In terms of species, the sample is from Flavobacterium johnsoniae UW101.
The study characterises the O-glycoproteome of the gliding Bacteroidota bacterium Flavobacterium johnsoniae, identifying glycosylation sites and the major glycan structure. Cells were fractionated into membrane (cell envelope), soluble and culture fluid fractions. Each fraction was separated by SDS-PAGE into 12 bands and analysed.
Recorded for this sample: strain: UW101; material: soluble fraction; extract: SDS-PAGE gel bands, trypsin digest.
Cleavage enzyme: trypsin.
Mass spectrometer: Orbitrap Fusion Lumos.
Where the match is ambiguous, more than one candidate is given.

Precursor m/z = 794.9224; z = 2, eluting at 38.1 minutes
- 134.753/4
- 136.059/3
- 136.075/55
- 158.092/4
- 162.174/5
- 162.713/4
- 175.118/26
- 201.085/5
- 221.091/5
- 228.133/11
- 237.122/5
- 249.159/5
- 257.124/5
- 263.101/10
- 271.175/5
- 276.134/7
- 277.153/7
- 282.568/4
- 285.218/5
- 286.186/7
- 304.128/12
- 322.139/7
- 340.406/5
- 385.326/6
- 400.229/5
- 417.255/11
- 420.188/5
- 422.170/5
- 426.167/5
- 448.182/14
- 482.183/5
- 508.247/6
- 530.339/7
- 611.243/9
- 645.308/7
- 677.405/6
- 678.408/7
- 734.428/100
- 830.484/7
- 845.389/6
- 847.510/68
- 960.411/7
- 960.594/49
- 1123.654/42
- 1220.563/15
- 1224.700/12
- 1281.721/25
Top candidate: SGYGTYLLGFLNKR
Posterior probability: 0.99
Modified residues: none
Error: -6.7 ppm
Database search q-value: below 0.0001
Neutral mass: 1587.830 Da
Order taken from the database: S1-Y3, N12-K13
Peak annotations: imm Y (136.075), y(1)-NH3 (158.092), y(1) (175.118), int. GY (221.091), int. LN (228.133), int. YL-CO (249.159), int. YL (277.153), y(2)-NH3 (286.186), int. YGT-H2O (304.128), int. YGT (322.139), y(3)-NH3 (400.229), y(3) (417.255), b(5)-H2O (448.182), y(4) (530.339), b(6)-H2O (611.243), y(5) (677.405), y(6) (734.428), y(7)-NH3 (830.484), y(7) (847.510), y(8) (960.594), y(9) (1123.654), y(10) (1224.700), y(11) (1281.721)